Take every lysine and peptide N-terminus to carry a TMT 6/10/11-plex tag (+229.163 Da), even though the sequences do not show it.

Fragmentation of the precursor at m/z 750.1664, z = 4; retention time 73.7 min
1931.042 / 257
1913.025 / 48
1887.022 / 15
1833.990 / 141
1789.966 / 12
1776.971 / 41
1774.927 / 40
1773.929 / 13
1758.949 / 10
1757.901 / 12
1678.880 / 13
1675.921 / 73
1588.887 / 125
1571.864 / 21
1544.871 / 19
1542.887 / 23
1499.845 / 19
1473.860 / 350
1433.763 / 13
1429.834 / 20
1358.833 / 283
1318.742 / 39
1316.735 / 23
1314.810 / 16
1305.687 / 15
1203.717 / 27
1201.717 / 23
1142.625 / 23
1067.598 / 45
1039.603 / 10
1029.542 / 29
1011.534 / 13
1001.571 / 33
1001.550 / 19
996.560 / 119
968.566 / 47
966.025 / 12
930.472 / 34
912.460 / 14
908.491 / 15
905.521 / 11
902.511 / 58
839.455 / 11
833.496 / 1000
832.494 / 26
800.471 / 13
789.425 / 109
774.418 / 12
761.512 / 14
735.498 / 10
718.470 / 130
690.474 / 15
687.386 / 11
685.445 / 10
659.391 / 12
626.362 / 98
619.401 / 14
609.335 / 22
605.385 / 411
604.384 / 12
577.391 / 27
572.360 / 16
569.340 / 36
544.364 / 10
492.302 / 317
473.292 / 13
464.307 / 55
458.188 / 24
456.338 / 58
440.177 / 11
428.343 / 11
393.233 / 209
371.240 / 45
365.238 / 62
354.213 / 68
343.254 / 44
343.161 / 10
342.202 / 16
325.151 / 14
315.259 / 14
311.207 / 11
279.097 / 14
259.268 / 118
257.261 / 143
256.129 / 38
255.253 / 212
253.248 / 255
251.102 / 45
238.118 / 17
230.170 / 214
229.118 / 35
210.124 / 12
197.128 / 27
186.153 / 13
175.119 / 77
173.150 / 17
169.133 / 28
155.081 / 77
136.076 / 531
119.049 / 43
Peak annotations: 175.12 = y1 | 371.24 = y3 | 569.34 = y5 | 626.36 = y6 | 789.43 = y7 | 902.51 = y8 | 1001.57 = y9 | 1358.83 = y10 | 1473.86 = y11 | 1588.89 = y12 | 1675.92 = y13 | 1776.97 = y14 | 1833.99 = y15 | 1931.04 = y16 | 966.03 = y16²⁺ | 1001.55 = y17²⁺ | 393.23 = b1 | 492.30 = b2 | 605.39 = b3 | 718.47 = b4 | 833.50 = b5 | 996.56 = b6 | 1067.60 = b7 | 354.21 = y3-NH3 | 609.34 = y6-NH3 | 1571.86 = y12-NH3 | 1758.95 = y14-H2O | 908.49 = y15-H2O²⁺ | 1913.03 = y16-H2O | 1305.69 = b20-NH3²⁺ | 365.24 = a1 | 464.31 = a2 | 577.39 = a3 | 690.47 = a4 | 968.57 = a6 | 1039.60 = a7 | 155.08 = int. PG | 169.13 = int. PV-CO | 197.13 = int. PV | 229.12 = int. LD | 238.12 = int. PGT-H2O | 251.10 = int. DY-CO | 256.13 = int. PGT | 279.10 = int. DY | 342.20 = int. LLD | 343.16 = int. PGTS | 458.19 = int. PGTSN(deam) | 473.29 = int. DK | 572.36 = int. DKV | 685.45 = int. DKVL | 687.39 = int. N(deam)DKV | 136.08 = immonium Y | 230.17 = whole tag
First choice: YVLLDYAPGTSN(deam)DKVLYGPTPVR, confident, 98%
PTMs: deamidation on N12
Formula: C133[13C]8H219N29[15N]2O40
Monoisotopic mass: 2996.6265 Da
Precursor mass error: +3.3 ppm
Residues whose order the peaks leave open: P19-T20, P21-V22

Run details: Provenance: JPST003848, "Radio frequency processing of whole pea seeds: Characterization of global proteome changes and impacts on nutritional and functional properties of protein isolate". Derived from Lathyrus oleraceus subsp. oleraceus. Experimental condition: material: seed protein isolate. The digesting enzyme was trypsin. The spectra were recorded on Q Exactive.